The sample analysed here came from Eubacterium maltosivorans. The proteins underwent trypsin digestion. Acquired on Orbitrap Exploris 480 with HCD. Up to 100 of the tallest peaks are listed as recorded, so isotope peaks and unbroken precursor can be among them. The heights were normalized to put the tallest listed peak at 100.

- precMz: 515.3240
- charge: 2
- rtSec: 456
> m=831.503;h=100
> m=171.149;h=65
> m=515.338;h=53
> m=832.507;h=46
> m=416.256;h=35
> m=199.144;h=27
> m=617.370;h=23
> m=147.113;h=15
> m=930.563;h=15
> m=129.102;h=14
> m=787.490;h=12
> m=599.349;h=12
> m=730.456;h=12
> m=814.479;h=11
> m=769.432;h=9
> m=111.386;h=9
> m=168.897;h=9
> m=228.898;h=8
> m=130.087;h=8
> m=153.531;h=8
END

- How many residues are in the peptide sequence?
  Residue count: 9.

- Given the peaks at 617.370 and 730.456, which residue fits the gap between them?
  A difference of 113.086 is observed; it matches leucine or isoleucine (L/I), residue mass 113.084.

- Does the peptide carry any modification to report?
  No, there is none to report.

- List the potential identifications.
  {"VVTINRVTK": "99%"}

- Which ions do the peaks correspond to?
  147.11	y1
617.37	y5
730.46	y6
831.50	y7
416.26	y7^2+
930.56	y8
199.14	b2
129.10	y1-H2O
130.09	y1-NH3
814.48	y7-NH3
171.15	a2
832.51	y7 isotope

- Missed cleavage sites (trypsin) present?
  Uncut after R6; total 1.